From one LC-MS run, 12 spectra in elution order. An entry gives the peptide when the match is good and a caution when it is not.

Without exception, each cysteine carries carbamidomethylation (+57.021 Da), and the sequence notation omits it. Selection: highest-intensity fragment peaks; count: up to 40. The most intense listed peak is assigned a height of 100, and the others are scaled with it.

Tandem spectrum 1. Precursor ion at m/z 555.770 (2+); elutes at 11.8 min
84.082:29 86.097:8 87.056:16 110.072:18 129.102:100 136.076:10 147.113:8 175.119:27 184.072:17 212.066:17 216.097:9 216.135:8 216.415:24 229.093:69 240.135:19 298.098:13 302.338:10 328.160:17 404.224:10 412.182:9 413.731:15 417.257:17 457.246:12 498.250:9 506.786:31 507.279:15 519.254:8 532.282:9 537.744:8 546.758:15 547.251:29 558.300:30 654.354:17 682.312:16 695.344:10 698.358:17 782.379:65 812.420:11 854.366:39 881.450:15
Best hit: NNVSYDKNR at M+1 (very high)
Elemental formula: C45H72N16O17
Cleavages seen: 7 of 8
Organism: Giardia duodenalis
Residues the ladder does not order: K7-N8
Identified fragments: 229.093 = b2+ | 782.379 = y6+ | 84.082 = Imm-K-NH3 | 175.119 = y1+ | 328.160 = b3+ | 212.066 = b2-NH3+ | 417.257 = y3+ | 87.056 = a1+ | 881.450 = y7+ | 546.758 = precursor-NH3++ | 695.344 = y5+ | 136.076 = Imm-Y | 498.250 = y8++ | 532.282 = y4+

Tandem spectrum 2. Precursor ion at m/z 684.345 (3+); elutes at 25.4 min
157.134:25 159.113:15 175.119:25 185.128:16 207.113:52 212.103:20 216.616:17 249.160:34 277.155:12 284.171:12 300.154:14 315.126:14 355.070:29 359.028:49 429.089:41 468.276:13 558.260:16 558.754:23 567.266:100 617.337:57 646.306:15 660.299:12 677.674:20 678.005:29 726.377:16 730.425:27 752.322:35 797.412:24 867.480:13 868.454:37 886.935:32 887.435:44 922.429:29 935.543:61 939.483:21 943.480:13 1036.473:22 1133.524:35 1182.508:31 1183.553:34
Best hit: YLASRPNGYCHINVSAAR at M+2 (high)
Elemental formula: C88H137N29O26S
Cleavages seen: 6 of 17
Residues the ladder does not order: A3-C10, N13-A17
Identified fragments: 617.337 = y6+ | 887.435 = y16++ isotope | 249.160 = a2+ | 886.935 = y16++ | 678.005 = precursor-NH3+++ | 730.425 = y7+ | 175.119 = y1+ | 677.674 = precursor-H2O+++ | 943.480 = y17++ | 867.480 = y8+ | 277.155 = b2+ | 660.299 = b11++

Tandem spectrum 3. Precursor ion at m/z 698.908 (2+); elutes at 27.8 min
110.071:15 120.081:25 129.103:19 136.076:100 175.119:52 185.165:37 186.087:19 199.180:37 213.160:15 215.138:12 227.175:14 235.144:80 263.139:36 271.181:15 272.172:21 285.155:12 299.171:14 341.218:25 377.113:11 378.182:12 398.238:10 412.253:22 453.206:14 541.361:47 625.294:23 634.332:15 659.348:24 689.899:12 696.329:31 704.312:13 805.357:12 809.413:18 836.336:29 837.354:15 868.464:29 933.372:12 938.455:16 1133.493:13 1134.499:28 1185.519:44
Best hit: LINAVATGDRIPR at M+1 (very high)
Elemental formula: C60H106N20O18
Cleavages seen: 6 of 12
Residues the ladder does not order: V5-D9, R10-I11
Identified fragments: 175.119 = y1+ | 541.361 = y4+ | 199.180 = a2+ | 868.464 = y8-NH3+ | 341.218 = b3+ | 412.253 = b4+ | 272.172 = y2+ | 227.175 = b2+ | 299.171 = internal-INA | 285.155 = internal-NAV | 689.899 = precursor-NH3++ | 398.238 = internal-INAV

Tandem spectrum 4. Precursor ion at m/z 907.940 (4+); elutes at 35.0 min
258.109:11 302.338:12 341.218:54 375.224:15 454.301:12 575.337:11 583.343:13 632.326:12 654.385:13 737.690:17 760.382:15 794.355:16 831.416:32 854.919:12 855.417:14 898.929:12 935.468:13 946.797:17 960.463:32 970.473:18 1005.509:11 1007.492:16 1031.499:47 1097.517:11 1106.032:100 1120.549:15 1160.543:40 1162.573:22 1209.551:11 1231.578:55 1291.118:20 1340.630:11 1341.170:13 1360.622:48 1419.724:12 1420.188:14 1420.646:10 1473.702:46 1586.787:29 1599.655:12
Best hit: VDSSTTQASAVEQLPEDERVEHVDTEQLSAASAK at M+1 (high)
Elemental formula: C149H243N43O62
Cleavages seen: 7 of 33
Residues the ladder does not order: V1-Q7, S9-V11, E12-Q13, P15-D17, E18-V23, D24-K34
Identified fragments: 1106.032 = y20++ | 1162.573 = y21++ | 1291.118 = y23++ | 970.473 = y27+++ | 946.797 = y26+++ | 737.690 = y20+++ | 1120.549 = y11+ | 935.468 = y17++ | 1097.517 = y20-NH3++

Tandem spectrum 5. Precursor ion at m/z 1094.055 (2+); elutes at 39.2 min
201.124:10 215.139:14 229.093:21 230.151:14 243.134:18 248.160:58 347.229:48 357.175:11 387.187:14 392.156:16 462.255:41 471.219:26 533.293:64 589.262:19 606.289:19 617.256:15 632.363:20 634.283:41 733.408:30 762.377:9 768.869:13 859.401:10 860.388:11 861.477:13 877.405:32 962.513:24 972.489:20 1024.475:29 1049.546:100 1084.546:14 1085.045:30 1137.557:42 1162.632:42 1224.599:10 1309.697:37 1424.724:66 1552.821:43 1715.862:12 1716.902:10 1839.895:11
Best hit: LENNYKDFISTQTVADVTK at M+1 (very high)
Elemental formula: C96H152N24O34
Cleavages seen: 15 of 18
Organism: Giardia duodenalis
Residues the ladder does not order: L1-E2, T11-Q12, T18-K19
Identified fragments: 1049.546 = y10+ | 1424.724 = y13+ | 533.293 = y5+ | 248.160 = y2+ | 347.229 = y3+ | 1552.821 = y14+ | 1162.632 = y11+ | 1137.557 = b9+ | 634.283 = b5+ | 462.255 = y4+ | 1309.697 = y12+ | 877.405 = b7+ | 733.408 = y7+ | 1085.045 = precursor-NH3++ | 1024.475 = b8+ | 471.219 = b4+ | 962.513 = y9+ | 229.093 = internal-NN | 632.363 = y6+ | 972.489 = y17++ | 606.289 = a5+ | 243.134 = b2+ | 392.156 = internal-NNY | 617.256 = b5-NH3+ | 1084.546 = precursor-H2O++ | 387.187 = internal-TVAD | 230.151 = y2-H2O+ | 215.139 = a2+ | 768.869 = b13-H2O++ | 357.175 = b3+ | 859.401 = b7-H2O+ | 1224.599 = b10+ | 201.124 = internal-IS | 762.377 = b6+

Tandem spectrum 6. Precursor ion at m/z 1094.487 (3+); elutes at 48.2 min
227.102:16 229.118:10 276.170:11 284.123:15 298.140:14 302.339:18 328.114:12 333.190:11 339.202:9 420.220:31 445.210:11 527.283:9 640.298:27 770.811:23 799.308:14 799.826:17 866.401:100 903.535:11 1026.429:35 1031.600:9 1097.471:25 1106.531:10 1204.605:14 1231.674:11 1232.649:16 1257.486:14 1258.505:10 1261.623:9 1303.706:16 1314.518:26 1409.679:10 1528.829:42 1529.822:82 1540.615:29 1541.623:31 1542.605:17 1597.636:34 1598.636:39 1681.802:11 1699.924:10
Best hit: DLSFKPICSGVGFCLGPEGCACPEGYSGTR at M+3 (high)
Elemental formula: C139H212N38O46S4
Cleavages seen: 14 of 29
Residues the ladder does not order: D1-L2, S3-V11, F13-L15, P17-E18, P23-E24, G25-Y26, T29-R30
Identified fragments: 866.401 = y8+ | 1598.636 = y15+ isotope | 1026.429 = y9+ | 1597.636 = y15+ | 420.220 = y4+ | 1541.623 = y14+ isotope | 1540.615 = y14+ | 640.298 = y6+ | 1314.518 = y12+ | 1097.471 = y10+ | 770.811 = y14++ | 227.102 = internal-PE | 284.123 = internal-GPE | 298.140 = b3-H2O+ | 1204.605 = b11+ | 1257.486 = y11+ | 333.190 = y3+ | 276.170 = y2+ | 1681.802 = b15+ | 445.210 = b4-H2O+ | 229.118 = b2+ | 1261.623 = b12+

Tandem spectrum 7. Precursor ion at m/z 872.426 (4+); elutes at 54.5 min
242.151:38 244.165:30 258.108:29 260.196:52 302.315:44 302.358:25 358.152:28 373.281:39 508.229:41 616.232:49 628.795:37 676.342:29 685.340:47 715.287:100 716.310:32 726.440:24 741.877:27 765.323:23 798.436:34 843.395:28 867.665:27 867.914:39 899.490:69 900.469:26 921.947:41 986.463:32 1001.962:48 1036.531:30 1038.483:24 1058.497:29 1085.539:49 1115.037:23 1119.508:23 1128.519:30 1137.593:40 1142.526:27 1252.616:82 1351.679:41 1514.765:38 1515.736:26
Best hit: HGYEEVKGDIQLLCAQEYVDTHTFYDILK at M+2 (very high)
Elemental formula: C157H234N38O50S
Cleavages seen: 18 of 28
Residues the ladder does not order: H1-Y3, V6-K7, G8-D9, A15-E17, F24-D26, L28-K29
Identified fragments: 1252.616 = y10+ | 899.490 = y7+ | 260.196 = y2+ | 616.232 = b5+ | 1001.962 = y16++ | 685.340 = b12++ | 508.229 = b9++ | 1351.679 = y11+ | 921.947 = y15++ | 1137.593 = y9+ | 373.281 = y3+ | 867.914 = precursor-NH3++++ isotope | 1514.765 = y12+ | 242.151 = internal-IQ | 628.795 = b11++ | 798.436 = y6+ | 1036.531 = y8+ | 1128.519 = b10+ | 1058.497 = y17++ | 676.342 = y11++ | 258.108 = internal-QE | 358.152 = b3+ | 843.395 = b7+ | 867.665 = precursor-NH3++++ | 741.877 = b13++ | 1115.037 = y18++

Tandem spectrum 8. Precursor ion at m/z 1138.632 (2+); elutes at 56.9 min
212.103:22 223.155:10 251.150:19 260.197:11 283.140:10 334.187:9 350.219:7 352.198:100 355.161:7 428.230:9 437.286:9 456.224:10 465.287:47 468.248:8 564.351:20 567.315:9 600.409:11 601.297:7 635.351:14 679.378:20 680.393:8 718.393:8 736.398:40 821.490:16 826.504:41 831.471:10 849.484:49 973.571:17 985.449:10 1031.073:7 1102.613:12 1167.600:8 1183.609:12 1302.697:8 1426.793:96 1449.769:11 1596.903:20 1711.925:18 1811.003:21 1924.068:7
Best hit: TIHIVDGLPNIEFPEGALVLK at M+1 (high)
Elemental formula: C106H171N25O30
Cleavages seen: 12 of 20
Residues the ladder does not order: T1-I2, P9-I11, P14-E15, G16-V19, L20-K21
Identified fragments: 352.198 = b3+ | 1426.793 = y13+ | 849.484 = b8+ | 465.287 = b4+ | 826.504 = y8+ | 736.398 = b7+ | 212.103 = internal-PN | 1811.003 = y17+ | 564.351 = b5+ | 1596.903 = y15+ | 679.378 = b6+ | 251.150 = internal-IH | 1711.925 = y16+ | 973.571 = y9+ | 821.490 = a8+ | 1102.613 = y10+ | 600.409 = y6+ | 260.197 = y2+ | 1449.769 = b13+ | 223.155 = internal-IH-CO | 831.471 = b8-H2O+ | 334.187 = b3-H2O+ | 567.315 = internal-PEGALV | 437.286 = a4+ | 468.248 = internal-PEGAL | 1302.697 = b12+ | 718.393 = b7-H2O+ | 601.297 = internal-PNIEF | 1031.073 = y19++ | 350.219 = internal-HIV | 1924.068 = y18+ | 355.161 = internal-PEGA

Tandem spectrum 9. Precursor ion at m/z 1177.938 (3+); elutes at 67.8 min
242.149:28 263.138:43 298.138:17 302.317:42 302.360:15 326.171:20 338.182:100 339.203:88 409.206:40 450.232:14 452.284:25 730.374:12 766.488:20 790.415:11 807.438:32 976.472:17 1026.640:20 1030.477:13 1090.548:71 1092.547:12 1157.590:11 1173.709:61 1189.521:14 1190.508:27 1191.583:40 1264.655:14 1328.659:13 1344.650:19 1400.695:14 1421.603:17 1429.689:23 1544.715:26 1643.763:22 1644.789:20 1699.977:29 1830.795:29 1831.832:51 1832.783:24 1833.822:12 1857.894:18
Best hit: RINIIGVFLFPLDTVPAEITECGGSASFEFTK at M+3 (low)
Identified fragments: 1173.709 = b10+ | 1830.795 = y17+ | 1190.508 = y11+ | 1026.640 = b9+ | 766.488 = b7+ | 1030.477 = y10+

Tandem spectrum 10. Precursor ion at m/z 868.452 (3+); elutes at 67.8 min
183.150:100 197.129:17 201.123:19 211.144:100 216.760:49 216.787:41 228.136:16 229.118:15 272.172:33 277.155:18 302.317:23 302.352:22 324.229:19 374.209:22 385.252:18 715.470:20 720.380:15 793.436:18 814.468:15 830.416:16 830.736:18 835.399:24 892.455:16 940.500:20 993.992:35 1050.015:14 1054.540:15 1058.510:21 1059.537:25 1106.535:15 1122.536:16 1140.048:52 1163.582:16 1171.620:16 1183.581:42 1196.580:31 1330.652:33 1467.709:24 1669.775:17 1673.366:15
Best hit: LPLYEGFLTTHFENFFNFLPR at M+1 (high)
Elemental formula: C128H176N28O31
Cleavages seen: 14 of 20
Organism: Giardia duodenalis
Residues the ladder does not order: G6-L8, F16-F18, P20-R21
Identified fragments: 183.150 = a2+ | 211.144 = b2+ | 1140.048 = y18++ | 1183.581 = y9+ | 993.992 = y16++ | 1330.652 = y10+ | 272.172 = y2+ | 1196.580 = y19++ | 835.399 = y13++ | 1467.709 = y11+ | 1058.510 = y17++ | 940.500 = y7+ | 324.229 = b3+ | 277.155 = internal-LY | 793.436 = y6+ | 385.252 = y3+ | 1669.775 = y13+ | 830.416 = y20+++ | 1054.540 = y8+ | 1050.015 = y17-NH3++

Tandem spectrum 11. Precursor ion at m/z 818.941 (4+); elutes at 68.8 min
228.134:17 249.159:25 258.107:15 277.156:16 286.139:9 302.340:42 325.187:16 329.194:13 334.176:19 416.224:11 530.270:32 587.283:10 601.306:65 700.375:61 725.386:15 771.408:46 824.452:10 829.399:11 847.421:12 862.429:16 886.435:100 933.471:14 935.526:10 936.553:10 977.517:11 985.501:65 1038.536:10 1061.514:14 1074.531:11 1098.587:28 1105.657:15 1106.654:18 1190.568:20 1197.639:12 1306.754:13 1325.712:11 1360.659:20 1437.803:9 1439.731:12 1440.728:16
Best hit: TVGEAFELINLYTGKNPVQVLVDAVANSGPR at M+1 (moderate); else TVGEAFELINLYTGKN(deam)PVQVLVDAVANSGPR (very low)
Either deamidation, or the instrument picked a heavier isotope.
Identified fragments (first sequence): 886.435 = y9+ | 985.501 = y10+ | 601.306 = y6+ | 700.375 = y7+ | 771.408 = y8+ | 530.270 = y5+ | 1098.587 = y11+ | 249.159 = internal-LY-CO | 228.134 = internal-IN | 325.187 = internal-PVQ | 277.156 = internal-LY | 258.107 = internal-GEA | 329.194 = y3+ | 1197.639 = y12+ | 847.421 = b8+ | 416.224 = y4+ | 1074.531 = b10+ | 829.399 = b8-H2O+ | 1325.712 = y13+ | 587.283 = b6-H2O+ | 286.139 = internal-VGE

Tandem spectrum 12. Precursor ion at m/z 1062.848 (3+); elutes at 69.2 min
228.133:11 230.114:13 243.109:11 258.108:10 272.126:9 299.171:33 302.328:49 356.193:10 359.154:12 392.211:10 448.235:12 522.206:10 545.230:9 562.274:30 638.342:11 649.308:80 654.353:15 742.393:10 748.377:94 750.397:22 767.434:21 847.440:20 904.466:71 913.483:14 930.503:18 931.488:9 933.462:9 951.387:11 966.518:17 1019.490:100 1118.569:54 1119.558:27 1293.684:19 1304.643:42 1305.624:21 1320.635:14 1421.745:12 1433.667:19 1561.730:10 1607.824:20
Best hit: ALNINQLYGAFDMATQEWVDGVVSNCIR at M+2 (very high)
Elemental formula: C139H214N38O44S2
Cleavages seen: 16 of 27
Organism: Giardia duodenalis
Residues the ladder does not order: A1-N3, I4-Q6, G9-D12, M13-T15, C26-R28
Identified fragments: 1019.490 = y9+ | 748.377 = y6+ | 649.308 = y5+ | 904.466 = y8+ | 1118.569 = y10+ | 1304.643 = y11+ | 299.171 = b3+ | 562.274 = y4+ | 767.434 = b7+ | 847.440 = y7+ | 1433.667 = y12+ | 930.503 = b8+ | 654.353 = b6+ | 1320.635 = b12+ | 913.483 = b8-NH3+ | 230.114 = internal-TQ | 359.154 = internal-TQE | 448.235 = y3+ | 243.109 = internal-NQ | 228.133 = internal-LN | 1561.730 = y13+ | 356.193 = internal-INQ | 258.108 = internal-QE | 272.126 = internal-VDG

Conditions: Source species: Giardia duodenalis assemblage B. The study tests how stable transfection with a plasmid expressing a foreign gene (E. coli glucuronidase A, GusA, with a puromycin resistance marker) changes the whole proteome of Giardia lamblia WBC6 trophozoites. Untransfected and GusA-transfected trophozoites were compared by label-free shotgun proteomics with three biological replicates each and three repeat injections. Sample conditions: strain: WBC6; material: trophozoites; genotype: wild type (untransfected); medium: modified TYI-S-33. Peptides were generated by digestion with trypsin. The mass spectrometer used was Q Exactive HF, with HCD as the fragmentation method.